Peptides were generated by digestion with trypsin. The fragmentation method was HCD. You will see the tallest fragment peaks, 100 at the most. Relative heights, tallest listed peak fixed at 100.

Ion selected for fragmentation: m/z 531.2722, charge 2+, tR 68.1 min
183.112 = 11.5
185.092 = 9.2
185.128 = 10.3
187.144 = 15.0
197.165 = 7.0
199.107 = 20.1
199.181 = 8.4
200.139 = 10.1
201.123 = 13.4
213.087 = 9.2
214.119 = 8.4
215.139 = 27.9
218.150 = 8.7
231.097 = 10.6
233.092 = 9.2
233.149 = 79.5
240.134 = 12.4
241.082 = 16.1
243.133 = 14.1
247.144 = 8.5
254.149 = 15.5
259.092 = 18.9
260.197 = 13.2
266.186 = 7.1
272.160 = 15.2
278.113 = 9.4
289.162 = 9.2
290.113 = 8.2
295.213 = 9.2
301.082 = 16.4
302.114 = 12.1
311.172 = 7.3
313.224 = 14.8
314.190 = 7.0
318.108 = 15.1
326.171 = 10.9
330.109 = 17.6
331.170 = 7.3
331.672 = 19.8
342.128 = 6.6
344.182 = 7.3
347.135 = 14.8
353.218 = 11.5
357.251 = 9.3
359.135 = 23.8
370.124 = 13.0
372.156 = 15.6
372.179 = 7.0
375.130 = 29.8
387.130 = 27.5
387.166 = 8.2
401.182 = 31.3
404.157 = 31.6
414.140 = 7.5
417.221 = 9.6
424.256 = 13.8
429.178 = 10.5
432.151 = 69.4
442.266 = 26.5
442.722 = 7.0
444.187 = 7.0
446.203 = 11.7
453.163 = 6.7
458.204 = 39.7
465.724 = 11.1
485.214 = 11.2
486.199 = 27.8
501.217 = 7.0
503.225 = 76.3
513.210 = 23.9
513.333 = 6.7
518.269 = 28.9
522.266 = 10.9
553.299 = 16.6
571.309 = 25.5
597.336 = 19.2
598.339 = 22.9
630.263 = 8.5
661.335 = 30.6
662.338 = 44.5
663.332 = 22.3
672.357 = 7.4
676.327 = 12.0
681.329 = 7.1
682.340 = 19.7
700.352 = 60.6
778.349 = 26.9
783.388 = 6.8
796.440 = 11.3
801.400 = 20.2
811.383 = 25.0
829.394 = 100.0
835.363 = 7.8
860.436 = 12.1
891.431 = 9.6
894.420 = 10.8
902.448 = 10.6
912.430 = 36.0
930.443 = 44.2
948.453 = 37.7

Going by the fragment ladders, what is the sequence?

The precursor ion (m/z 531.2722, charge 2+) has a neutral mass of 1060.530 Da.

b ions in order from the N-terminus, measured from a proton (1.007):
b2 200.139: +199.132 = tentatively A + K, order unknown
b3 313.224: +113.085 = L/I
b4 442.266: +129.042 = E
b5 571.309: +129.043 = E
b6 700.352: +129.043 = E
b7 829.394: +129.042 = E
b8 930.443: +101.049 = T
What is left from the last b ion to MH+ less water: 113.08 = L/I

Reading, N- to C-terminus: [199.132 Da]LEEEETL (unresolved stretches are given as masses). Leu and Ile weigh the same, so both are written L.

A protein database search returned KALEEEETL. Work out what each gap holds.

Gap 199.132 -> KA (199.132)
Whole peptide: calculated 1060.529 Da, measured 1060.530.

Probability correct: 0.99
Annotated peaks: 829.394 = b7; 233.149 = y2; 700.352 = b6; 930.443 = b8; 912.430 = b8-H2O; 215.139 = y2-H2O; 442.266 = b4; 571.309 = b5; 811.383 = b7-H2O; 801.400 = a7; 682.340 = b6-H2O; 553.299 = b5-H2O; 313.224 = b3; 424.256 = b4-H2O; 183.112 = b2-NH3; 465.724 = b8++; 522.266 = parent-H2O++; 902.448 = a8; 200.139 = b2; 295.213 = b3-H2O; 672.357 = a6; 344.182 = y3-H2O; 372.179 = internal-LEE; 501.217 = internal-LEEE